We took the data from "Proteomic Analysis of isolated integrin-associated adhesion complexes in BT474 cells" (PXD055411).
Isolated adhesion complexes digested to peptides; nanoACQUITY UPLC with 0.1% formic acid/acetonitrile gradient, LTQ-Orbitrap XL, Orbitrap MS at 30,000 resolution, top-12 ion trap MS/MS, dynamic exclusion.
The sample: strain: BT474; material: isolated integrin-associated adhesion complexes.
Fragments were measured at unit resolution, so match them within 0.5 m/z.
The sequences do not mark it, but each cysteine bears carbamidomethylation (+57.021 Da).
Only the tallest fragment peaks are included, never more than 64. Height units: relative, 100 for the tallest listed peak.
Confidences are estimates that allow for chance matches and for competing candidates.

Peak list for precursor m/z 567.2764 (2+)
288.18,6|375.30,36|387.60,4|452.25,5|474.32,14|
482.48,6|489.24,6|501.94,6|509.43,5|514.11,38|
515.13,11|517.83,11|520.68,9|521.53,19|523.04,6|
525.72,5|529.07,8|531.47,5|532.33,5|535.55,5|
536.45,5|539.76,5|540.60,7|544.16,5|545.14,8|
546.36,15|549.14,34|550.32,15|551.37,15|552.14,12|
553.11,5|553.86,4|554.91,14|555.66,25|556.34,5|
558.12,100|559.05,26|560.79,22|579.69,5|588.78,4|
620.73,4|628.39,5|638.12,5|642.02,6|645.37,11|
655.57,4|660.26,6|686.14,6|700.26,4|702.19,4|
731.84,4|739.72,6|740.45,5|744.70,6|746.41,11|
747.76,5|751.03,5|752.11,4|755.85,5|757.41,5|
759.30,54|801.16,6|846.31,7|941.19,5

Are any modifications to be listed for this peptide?
Yes, this peptide carries ammonia loss on the N-terminus.

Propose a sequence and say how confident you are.
(-17.03)-CPFTGNVSIR (confidence 0.98)

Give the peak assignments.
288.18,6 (y2)|375.30,36 (y3)|387.60,4 (?)|452.25,5 (?)|474.32,14 (y4)|
482.48,6 (?)|489.24,6 (b4)|501.94,6 (?)|509.43,5 (?)|514.11,38 (?)|
515.13,11 (?)|517.83,11 (?)|520.68,9 (?)|521.53,19 (?)|523.04,6 (?)|
525.72,5 (?)|529.07,8 (?)|531.47,5 (?)|532.33,5 (?)|535.55,5 (?)|
536.45,5 (?)|539.76,5 (?)|540.60,7 (?)|544.16,5 (?)|545.14,8 (?)|
546.36,15 (?)|549.14,34 (?)|550.32,15 (?)|551.37,15 (?)|552.14,12 (?)|
553.11,5 (?)|553.86,4 (?)|554.91,14 (?)|555.66,25 (?)|556.34,5 (?)|
558.12,100 (precursor-H2O++)|559.05,26 (?)|560.79,22 (?)|579.69,5 (?)|588.78,4 (?)|
620.73,4 (?)|628.39,5 (y6-NH3)|638.12,5 (?)|642.02,6 (?)|645.37,11 (y6)|
655.57,4 (?)|660.26,6 (b6)|686.14,6 (?)|700.26,4 (?)|702.19,4 (?)|
731.84,4 (?)|739.72,6 (?)|740.45,5 (?)|744.70,6 (?)|746.41,11 (y7)|
747.76,5 (?)|751.03,5 (?)|752.11,4 (?)|755.85,5 (?)|757.41,5 (?)|
759.30,54 (b7)|801.16,6 (?)|846.31,7 (b8)|941.19,5 (?)

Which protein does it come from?
Small ribosomal subunit protein uS17 (RPS11, P62280), residues 60 to 69.